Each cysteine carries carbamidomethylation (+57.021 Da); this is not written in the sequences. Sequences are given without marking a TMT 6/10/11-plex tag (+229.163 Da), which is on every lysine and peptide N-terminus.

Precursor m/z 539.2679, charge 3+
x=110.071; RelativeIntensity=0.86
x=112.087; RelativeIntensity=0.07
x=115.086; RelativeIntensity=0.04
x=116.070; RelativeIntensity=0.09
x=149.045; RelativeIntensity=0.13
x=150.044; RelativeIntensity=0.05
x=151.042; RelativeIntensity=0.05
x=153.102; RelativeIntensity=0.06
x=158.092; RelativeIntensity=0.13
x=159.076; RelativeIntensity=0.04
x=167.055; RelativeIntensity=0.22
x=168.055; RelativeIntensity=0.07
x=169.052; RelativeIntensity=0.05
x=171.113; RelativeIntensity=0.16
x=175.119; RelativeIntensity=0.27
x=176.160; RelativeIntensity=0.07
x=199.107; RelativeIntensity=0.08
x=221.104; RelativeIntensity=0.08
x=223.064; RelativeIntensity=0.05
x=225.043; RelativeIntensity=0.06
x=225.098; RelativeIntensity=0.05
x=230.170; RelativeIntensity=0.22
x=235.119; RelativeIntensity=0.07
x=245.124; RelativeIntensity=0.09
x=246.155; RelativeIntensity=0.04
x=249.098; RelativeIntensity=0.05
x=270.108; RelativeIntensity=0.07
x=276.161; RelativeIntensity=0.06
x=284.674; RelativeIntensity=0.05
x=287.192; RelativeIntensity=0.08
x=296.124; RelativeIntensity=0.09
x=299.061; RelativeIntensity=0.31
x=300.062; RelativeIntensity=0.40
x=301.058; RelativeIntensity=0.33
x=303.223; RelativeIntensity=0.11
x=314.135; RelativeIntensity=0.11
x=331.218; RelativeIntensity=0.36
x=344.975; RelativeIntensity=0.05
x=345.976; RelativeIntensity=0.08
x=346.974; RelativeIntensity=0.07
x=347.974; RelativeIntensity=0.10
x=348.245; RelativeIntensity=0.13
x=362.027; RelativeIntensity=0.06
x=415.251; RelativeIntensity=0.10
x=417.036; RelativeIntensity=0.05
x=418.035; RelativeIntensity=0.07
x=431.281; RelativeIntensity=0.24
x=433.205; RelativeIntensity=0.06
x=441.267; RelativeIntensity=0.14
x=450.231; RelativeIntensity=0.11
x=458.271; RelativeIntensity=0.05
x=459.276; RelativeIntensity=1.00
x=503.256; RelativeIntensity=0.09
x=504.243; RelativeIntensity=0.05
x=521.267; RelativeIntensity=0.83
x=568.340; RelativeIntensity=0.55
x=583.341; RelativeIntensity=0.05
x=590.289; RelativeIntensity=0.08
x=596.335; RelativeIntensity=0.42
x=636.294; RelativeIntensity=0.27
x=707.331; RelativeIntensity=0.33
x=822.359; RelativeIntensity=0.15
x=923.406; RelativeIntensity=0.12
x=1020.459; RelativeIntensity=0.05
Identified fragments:
175.119	y1
450.231	y4
521.267	y5
636.294	y6
707.331	y7
822.359	y8
923.406	y9
1020.459	y10
331.218	b1
459.276	b2
596.335	b3
158.092	y1-NH3
245.124	y2-NH3
433.205	y4-NH3
503.256	y5-H2O
504.243	y5-NH3
441.267	b2-H2O
303.223	a1
431.281	a2
568.340	a3
171.113	int PT-CO
199.107	int PT
235.119	int HP
296.124	int PTD-H2O
314.135	int PTD
110.071	immonium H
112.087	immonium R-NH3
230.170	intact tag
Suggested sequence: TQHPTDAN(+0.98)ATSSR
Est. probability: 99%
Modifications: deamidation on N8; Chemical formula: C62[13C]4H107N20[15N]O26; Share of listed intensity explained: 67%; Backbone bonds with an ion: 10 of 12; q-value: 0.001; Source protein: Kinesin-like protein KIF18B (KIF18B, Q86Y91); Residues: 211-223; Protein's organism: Homo sapiens; Precursor neutral mass: 1614.782 Da; Order not shown by the fragments: T10-S12

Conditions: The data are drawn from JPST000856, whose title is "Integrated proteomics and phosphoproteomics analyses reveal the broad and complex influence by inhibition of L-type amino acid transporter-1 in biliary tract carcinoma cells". The sample comes from Homo sapiens. Sample details: strain: KKU-100; material: biliary tract cancer cells; extract: whole proteome. Digested with trypsin. The instrument in this experiment was Q Exactive.